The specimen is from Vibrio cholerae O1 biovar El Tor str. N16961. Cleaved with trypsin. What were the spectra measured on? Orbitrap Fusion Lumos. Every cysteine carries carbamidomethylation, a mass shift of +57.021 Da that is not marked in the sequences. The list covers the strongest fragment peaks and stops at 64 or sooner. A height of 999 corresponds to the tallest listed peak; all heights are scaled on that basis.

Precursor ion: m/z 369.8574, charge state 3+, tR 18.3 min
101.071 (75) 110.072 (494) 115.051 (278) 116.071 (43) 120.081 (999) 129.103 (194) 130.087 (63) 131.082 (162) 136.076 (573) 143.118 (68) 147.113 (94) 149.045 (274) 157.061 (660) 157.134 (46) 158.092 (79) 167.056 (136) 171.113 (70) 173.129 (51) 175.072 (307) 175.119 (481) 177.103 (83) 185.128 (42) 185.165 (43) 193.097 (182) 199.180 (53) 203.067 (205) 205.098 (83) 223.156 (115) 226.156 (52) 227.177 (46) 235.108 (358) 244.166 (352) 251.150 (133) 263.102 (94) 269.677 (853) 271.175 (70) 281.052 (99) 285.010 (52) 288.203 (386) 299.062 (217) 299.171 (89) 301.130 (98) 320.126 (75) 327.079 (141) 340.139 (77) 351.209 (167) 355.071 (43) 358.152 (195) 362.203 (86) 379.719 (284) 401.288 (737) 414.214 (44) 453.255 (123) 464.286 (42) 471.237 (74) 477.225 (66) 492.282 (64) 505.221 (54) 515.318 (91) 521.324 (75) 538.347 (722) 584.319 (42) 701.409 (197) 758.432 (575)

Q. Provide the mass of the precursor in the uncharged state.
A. 1106.550 Da, obtained as 3 × (m/z − 1.00728).

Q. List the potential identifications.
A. SDFGYHIIR (0.99)

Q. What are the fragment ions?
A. F immonium at 120.081; y4²⁺ at 269.677; y3 at 401.288; y4 at 538.347; y6 at 758.432; Y immonium at 136.076; H immonium at 110.072; y1 at 175.119; y2 at 288.203; internal DF-CO at 235.108; a2 at 175.072; y6²⁺ at 379.719; b2 at 203.067; y5 at 701.409; internal GYH at 358.152; y5²⁺ at 351.209; internal HI at 251.150; y7²⁺ at 453.255; internal HI-CO at 223.156; internal YH at 301.130; internal DF at 263.102; internal FG-CO at 177.103; internal FG at 205.098; y1-NH3 at 158.092; internal DFG at 320.126; y4-NH3 at 521.324; internal GYHI at 471.237; y2-NH3 at 271.175; internal FGYH at 505.221; internal II-CO at 199.180; internal II at 227.177; internal YHI at 414.214

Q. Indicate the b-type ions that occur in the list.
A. b2.